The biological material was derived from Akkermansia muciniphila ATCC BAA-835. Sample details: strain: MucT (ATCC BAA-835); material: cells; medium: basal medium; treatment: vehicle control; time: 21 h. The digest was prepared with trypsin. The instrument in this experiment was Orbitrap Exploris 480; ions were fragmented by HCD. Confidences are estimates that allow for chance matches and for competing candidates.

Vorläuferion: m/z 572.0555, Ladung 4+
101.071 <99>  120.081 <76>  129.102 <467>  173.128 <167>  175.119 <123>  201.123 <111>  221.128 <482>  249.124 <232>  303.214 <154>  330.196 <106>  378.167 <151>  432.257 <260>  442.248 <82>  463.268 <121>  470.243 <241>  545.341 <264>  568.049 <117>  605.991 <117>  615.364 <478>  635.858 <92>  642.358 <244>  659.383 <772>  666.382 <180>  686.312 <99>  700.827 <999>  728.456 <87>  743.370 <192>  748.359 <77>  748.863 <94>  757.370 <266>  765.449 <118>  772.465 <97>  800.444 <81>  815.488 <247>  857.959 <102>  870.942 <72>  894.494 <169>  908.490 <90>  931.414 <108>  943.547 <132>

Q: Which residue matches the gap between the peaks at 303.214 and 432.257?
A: With a residue mass of 129.043, glutamate (E) matches the gap of 129.043.

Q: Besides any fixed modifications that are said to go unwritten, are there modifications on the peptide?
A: Yes - cyclisation to pyroglutamate on the N-terminus.

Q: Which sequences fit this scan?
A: [Gln->pyro-Glu]-QMKVTDETVRNDLINLEKR
Confidence: 0.99
Runners-up: nothing close

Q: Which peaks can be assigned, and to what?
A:
mz,ion
101.071,imm Q
173.128,internal VT-28
175.119,y1
201.123,internal VT
303.214,y2
330.196,y5^2
432.257,y3
442.248,a4
470.243,b4
545.341,y4
605.991,y15^3
642.358,y5-17
659.383,y5
686.312,b6
700.827,b12^2
748.359,b13-18^2
748.863,b13-17^2
757.370,b13^2
772.465,y6
800.444,y13^2
857.959,y14^2
870.942,b15^2
908.490,y15^2

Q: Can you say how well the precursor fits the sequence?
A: With a calculated m/z of 572.0534, the error comes to +3.7 ppm.

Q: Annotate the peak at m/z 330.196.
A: Assignment for m/z 330.196: y5^2, i.e. the last 5 residues (NLEKR), charge 2+.

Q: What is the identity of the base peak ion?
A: The peak at m/z 700.827 belongs to b12^2, i.e. the first 12 residues (QMKVTDETVRND), charge 2+.

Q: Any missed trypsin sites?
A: 3 left uncut: after K3, R10 and K18.